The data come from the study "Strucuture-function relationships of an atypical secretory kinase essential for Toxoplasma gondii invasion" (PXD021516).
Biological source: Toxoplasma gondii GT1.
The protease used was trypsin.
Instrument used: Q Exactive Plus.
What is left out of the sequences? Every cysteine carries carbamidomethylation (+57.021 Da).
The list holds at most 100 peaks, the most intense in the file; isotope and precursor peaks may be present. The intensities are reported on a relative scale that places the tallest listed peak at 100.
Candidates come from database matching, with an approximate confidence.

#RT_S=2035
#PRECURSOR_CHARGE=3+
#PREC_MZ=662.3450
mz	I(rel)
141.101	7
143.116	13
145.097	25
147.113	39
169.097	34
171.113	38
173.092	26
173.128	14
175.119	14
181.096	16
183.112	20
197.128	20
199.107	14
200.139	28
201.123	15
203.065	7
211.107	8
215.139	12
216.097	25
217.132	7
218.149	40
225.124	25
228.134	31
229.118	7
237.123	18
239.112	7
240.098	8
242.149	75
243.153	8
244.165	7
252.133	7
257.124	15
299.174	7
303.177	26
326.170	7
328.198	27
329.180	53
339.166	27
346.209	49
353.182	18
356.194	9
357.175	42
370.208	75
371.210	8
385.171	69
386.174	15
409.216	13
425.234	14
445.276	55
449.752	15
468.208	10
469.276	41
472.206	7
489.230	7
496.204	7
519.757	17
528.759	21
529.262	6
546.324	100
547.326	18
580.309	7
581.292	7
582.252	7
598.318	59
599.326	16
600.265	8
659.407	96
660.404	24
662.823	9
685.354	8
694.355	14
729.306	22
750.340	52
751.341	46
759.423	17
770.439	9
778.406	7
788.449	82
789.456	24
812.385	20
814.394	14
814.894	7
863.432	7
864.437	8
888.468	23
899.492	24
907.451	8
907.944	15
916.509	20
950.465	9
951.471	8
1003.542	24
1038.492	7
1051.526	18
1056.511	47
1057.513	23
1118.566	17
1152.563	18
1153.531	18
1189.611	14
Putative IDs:
  LQQVEPTADSQELTVQAK (confident)
Molecular formula: C84H141N23O32; Precursor error: +0.9 ppm; Backbone bonds with an ion: 15 of 17; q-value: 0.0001; Species: Toxoplasma gondii
What each peak is: internal TA-CO (145.10) | y(1) (147.11) | internal PT-CO (171.11) | internal TA (173.09) | internal PT-H2O (181.10) | internal LT-H2O (197.13) | internal PT (199.11) | y(2)-H2O (200.14) | y(2)-NH3 (201.12) | internal DS (203.07) | internal VE-H2O (211.11) | internal LT (215.14) | internal SQ (216.10) | y(2) (218.15) | b(2)-NH3 (225.12) | internal QV (228.13) | internal VE (229.12) | b(2) (242.15) | b(2) 13C (243.15) | internal QQ (257.12) | internal VEP (326.17) | y(3)-H2O (328.20) | y(3)-NH3 (329.18) | internal QVE-H2O (339.17) | y(3) (346.21) | b(3)-NH3 (353.18) | internal QQV (356.19) | internal QVE (357.18) | b(3) (370.21) | b(3) 13C (371.21) | internal PTAD (385.17) | internal PTAD 13C (386.17) | y(4) (445.28) | y(8)-H2O^2 (449.75) | b(4) (469.28) | internal PTADS (472.21) | y(5) (546.32) | y(5) 13C (547.33) | b(5)-H2O (580.31) | b(5)-NH3 (581.29) | b(5) (598.32) | b(5) 13C (599.33) | internal PTADSQ (600.27) | y(6) (659.41) | y(13)-H2O^2 (685.35) | y(13)^2 (694.36) | y(7)-H2O (770.44) | b(7)-H2O (778.41) | y(7) (788.45) | y(7) 13C (789.46) | y(16)-H2O^2 (863.43) | y(8) (916.51) | y(9) (1003.54) | y(10) (1118.57) | y(11) (1189.61)